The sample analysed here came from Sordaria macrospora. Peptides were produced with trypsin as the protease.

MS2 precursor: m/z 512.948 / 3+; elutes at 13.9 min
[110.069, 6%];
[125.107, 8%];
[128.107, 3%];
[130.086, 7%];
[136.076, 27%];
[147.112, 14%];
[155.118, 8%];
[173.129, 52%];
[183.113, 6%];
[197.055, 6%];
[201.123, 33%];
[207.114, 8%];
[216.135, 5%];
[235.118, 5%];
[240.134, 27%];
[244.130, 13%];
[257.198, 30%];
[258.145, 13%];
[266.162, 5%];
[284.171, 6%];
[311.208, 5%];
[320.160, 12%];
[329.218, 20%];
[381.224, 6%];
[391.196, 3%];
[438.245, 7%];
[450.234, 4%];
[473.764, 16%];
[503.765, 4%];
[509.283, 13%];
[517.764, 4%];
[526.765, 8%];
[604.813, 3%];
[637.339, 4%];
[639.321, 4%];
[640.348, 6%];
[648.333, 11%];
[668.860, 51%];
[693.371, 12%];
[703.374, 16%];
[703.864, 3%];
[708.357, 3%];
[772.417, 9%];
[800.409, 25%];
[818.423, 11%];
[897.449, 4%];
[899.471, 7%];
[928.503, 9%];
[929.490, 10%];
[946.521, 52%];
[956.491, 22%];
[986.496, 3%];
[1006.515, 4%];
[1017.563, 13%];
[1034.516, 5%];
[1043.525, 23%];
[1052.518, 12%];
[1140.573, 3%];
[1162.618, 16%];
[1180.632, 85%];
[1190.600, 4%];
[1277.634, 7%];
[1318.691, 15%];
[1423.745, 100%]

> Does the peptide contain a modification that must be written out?
No, none.

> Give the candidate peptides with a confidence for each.
LSGVYAPRPSAGPHK (99%)

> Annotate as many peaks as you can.
y1-NH3 = 130.086; imm(Y) = 136.076; y1 = 147.112; a2 = 173.129; b2-H2O = 183.113; b2 = 201.123; PH internal = 235.118; b3-H2O = 240.134; SGV internal = 244.130; b3 = 258.145; y2-H2O = 266.162; y2 = 284.171; GVY internal = 320.160; y3 = 381.224; GVYA internal = 391.196; y4 = 438.245; y9++ = 473.764; y5 = 509.283; y12++ = 640.348; y13++ = 668.860; y7 = 693.371; y14-H2O++ = 703.374; y14-NH3++ = 703.864; y9-H2O = 928.503; y9-NH3 = 929.490; y9 = 946.521; y10 = 1017.563; y11-H2O = 1162.618; y11 = 1180.632; y13-H2O = 1318.691; y14 = 1423.745

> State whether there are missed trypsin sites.
The peptide contains none.

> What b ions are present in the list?
b2 and b3.

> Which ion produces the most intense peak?
What appears at m/z 1423.745 is y14, namely the last 14 residues (SGVYAPRPSAGPHK), charge 1+.

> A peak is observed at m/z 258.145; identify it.
The ion b3 accounts for m/z 258.145: the first 3 residues (LSG), charge 1+.